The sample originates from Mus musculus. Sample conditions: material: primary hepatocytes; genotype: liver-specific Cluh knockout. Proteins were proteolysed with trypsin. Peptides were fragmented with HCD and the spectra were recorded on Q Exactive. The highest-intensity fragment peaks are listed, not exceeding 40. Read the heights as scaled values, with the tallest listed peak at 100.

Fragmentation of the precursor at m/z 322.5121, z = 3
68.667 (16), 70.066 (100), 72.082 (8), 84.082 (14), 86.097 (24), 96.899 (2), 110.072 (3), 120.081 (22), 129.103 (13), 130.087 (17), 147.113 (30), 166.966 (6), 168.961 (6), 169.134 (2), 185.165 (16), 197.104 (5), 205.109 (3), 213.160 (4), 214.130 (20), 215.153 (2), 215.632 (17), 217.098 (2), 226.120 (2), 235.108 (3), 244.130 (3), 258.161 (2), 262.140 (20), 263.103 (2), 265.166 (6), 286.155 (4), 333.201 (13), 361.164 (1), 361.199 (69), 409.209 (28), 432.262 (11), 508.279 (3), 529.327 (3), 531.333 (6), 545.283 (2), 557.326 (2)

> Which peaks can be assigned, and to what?
y1 +K 147.113, y2 +D 262.140, y3 +F 409.209, y3^2+ 205.109, y4 +V 508.279, b2 +GR 214.130, b3 +F 361.199, b5 +PV 557.326, y1-18 129.103, y1-17 130.087, y2-18 244.130, b2-17 197.104, a3 333.201, a5 529.327, int. FD-28 235.108, int. FD 263.103, Imm-P 70.066, Imm-V 72.082, Imm-K-17 84.082, Imm-F 120.081

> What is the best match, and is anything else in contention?
GRFPVFDK (99%)